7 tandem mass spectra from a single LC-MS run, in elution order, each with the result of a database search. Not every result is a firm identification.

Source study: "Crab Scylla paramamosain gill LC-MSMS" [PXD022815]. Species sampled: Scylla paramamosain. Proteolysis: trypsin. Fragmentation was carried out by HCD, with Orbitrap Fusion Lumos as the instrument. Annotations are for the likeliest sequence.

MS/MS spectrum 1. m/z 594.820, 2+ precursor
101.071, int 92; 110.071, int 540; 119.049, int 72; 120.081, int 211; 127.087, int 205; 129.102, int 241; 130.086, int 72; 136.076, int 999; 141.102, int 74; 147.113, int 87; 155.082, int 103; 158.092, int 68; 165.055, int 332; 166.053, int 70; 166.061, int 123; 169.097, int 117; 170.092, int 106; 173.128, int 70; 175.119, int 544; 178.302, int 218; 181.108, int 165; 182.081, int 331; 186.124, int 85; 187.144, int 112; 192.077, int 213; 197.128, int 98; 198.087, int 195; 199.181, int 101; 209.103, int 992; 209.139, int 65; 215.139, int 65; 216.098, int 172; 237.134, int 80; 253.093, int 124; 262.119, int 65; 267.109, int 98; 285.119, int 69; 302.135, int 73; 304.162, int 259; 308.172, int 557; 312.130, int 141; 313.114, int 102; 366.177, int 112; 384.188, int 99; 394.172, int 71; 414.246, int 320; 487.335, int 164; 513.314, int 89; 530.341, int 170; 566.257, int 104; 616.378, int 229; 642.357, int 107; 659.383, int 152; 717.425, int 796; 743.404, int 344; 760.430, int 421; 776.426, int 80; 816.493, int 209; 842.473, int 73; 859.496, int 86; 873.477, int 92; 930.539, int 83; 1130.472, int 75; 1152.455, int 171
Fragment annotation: y1 at 175.12, y6 at 760.43, y6-NH3 at 743.40, b3-H2O at 198.09, b3 at 216.10, y4 at 530.34, y5 at 659.38, b4-H2O at 312.13, y5-NH3 at 642.36, b4-NH3 at 313.11, y4-NH3 at 513.31, y7 at 859.50, int. TEA at 302.14, y7-NH3 at 842.47, y1-NH3 at 158.09
Candidate peptides:
1. GGTNVTEALK(carb)R [0.80]

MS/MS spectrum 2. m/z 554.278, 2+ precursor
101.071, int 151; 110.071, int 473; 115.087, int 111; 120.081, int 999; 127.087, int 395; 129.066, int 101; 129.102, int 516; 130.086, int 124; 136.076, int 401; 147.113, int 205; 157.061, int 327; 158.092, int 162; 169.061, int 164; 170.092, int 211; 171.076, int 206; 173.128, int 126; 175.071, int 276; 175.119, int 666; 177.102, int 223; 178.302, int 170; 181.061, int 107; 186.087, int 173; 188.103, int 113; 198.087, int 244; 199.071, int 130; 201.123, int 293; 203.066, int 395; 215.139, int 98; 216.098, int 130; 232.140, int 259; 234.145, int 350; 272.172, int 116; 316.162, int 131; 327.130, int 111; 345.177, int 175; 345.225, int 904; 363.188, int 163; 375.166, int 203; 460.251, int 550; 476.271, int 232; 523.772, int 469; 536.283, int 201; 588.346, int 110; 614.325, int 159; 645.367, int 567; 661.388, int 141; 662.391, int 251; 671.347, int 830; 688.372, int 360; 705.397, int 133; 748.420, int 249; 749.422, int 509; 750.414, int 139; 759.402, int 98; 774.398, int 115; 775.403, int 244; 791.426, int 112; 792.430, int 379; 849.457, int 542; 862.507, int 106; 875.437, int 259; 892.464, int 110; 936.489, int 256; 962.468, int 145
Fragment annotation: no assignments
Candidate peptides: no peptide assigned

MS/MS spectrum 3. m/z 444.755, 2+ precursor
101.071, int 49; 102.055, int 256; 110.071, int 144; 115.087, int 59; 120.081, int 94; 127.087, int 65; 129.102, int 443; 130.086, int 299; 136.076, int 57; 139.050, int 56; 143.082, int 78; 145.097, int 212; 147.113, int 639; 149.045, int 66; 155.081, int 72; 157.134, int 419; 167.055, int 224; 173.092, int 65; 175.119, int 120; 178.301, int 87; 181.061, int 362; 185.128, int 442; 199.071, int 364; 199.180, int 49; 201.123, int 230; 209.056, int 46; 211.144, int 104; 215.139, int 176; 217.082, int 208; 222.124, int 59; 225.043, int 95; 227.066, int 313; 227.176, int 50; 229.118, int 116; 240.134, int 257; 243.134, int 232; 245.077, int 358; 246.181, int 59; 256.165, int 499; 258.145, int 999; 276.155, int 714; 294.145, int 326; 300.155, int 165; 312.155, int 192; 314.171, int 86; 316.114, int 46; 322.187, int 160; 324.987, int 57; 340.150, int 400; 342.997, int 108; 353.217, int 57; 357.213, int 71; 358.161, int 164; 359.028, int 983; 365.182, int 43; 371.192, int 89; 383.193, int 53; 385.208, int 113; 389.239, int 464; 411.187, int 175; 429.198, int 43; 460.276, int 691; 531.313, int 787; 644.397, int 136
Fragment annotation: no assignments
Candidate peptides: unknown

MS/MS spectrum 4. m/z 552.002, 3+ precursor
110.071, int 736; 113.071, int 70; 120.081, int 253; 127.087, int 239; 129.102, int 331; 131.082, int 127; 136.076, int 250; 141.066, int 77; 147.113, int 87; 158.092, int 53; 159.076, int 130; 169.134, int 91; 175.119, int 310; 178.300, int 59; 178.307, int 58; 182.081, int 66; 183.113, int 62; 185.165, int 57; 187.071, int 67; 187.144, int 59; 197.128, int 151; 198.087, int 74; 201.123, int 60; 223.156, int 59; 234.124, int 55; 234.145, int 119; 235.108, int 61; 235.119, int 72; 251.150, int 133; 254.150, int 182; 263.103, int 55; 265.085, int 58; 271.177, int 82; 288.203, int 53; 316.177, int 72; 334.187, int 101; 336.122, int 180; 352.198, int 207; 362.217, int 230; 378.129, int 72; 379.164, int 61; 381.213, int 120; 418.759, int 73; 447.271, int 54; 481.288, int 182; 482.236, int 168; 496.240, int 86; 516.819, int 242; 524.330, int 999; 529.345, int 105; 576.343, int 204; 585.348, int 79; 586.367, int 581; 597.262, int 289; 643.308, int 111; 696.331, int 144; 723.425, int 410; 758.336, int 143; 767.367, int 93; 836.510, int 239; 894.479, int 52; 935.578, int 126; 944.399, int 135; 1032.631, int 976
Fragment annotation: y10 at 1032.63, imm. H at 110.07, y6 at 586.37, y7 at 723.43, y1 at 175.12, y10++ at 516.82, y8 at 836.51, b2-H2O++ at 127.09, y7++ at 362.22, int. TLH at 352.20, b2-NH3 at 254.15, int. PV at 197.13, int. LH at 251.15, y9 at 935.58, y5 at 529.35, int. HPV at 334.19, int. PV-CO at 169.13, b2 at 271.18, y11++ at 585.35, y8++ at 418.76, int. HP at 235.12, int. LH-CO at 223.16, int. LHPV at 447.27, y1-NH3 at 158.09
Candidate peptides:
1. VK(carb)TLHPVIHGGILAR [0.85]

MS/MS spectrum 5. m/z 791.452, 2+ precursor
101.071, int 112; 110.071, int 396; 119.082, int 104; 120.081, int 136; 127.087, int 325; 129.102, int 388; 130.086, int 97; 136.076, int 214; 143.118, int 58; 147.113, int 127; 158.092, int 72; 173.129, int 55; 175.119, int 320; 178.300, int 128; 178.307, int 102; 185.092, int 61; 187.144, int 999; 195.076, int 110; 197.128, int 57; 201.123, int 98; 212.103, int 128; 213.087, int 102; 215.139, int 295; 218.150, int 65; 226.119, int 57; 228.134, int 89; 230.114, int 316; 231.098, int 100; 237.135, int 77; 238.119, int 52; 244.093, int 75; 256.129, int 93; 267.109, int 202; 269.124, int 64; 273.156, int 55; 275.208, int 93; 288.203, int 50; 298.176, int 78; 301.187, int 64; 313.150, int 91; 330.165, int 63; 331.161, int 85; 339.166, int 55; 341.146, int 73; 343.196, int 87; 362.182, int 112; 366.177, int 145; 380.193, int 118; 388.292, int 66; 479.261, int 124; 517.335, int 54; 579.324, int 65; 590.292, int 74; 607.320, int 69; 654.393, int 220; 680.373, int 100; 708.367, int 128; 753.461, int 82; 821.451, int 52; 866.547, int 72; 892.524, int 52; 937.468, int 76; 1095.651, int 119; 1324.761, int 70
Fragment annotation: no assignments
Candidate peptides: no peptide assigned

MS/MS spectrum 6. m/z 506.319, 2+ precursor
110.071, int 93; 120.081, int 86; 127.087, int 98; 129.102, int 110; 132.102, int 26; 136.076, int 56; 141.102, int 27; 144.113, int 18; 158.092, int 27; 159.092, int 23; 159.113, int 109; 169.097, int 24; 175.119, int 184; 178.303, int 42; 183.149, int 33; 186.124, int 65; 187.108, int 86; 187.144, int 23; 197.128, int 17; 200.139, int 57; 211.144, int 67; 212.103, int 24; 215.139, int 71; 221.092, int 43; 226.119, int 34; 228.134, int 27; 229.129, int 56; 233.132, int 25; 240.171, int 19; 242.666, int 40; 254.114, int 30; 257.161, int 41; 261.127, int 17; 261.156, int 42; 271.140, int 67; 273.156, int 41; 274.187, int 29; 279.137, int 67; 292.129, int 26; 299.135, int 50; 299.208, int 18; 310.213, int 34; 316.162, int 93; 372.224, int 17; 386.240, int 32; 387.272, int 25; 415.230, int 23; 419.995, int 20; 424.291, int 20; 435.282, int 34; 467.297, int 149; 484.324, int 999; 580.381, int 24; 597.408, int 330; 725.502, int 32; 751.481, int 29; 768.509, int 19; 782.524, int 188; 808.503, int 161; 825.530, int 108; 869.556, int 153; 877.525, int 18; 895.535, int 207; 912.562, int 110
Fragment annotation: y4 at 484.32, y5 at 597.41, y8-NH3 at 895.54, y1 at 175.12, y7-NH3 at 808.50, y4-NH3 at 467.30, y8 at 912.56, a2 at 159.11, y7 at 825.53, int. SGK(carb) at 316.16, b2 at 187.11, int. IP at 211.14, int. GK(carb) at 229.13, y2-NH3 at 257.16, y4++ at 242.67, int. PLV at 310.21, b3-H2O at 226.12, int. IP-CO at 183.15, y6-NH3 at 751.48, y2 at 274.19, y1-NH3 at 158.09, y3 at 387.27, b2-H2O at 169.10, y5-NH3 at 580.38, b4 at 415.23, y6 at 768.51, y5++ at 299.21
Candidate peptides:
1. VSGK(carb)IPLVR [0.90]

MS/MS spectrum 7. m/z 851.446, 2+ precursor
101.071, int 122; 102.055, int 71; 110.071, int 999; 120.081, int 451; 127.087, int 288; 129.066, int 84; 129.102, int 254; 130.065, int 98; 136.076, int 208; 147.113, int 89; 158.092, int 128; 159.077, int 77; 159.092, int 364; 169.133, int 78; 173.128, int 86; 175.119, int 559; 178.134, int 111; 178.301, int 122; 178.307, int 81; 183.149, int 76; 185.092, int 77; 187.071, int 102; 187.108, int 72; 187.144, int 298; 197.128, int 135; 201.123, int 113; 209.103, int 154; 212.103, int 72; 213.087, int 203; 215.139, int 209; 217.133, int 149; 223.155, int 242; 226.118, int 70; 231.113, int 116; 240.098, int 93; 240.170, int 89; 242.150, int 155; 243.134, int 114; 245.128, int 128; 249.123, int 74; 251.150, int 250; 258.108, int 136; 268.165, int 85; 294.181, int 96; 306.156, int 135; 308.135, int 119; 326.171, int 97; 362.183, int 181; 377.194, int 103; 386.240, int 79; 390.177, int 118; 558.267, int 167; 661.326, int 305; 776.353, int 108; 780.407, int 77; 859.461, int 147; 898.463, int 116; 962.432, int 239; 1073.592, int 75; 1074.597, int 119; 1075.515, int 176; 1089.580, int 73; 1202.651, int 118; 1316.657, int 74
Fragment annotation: y1 at 175.12, y8 at 859.46, b3 at 258.11, y1-NH3 at 158.09, a2 at 101.07, y10 isotope at 1074.60, b3-H2O at 240.10, b2 at 129.07, y10 at 1073.59, imm. E at 102.06
Candidate peptides:
1. AGEQLETLGESVAQLR with an M+1 precursor [0.70]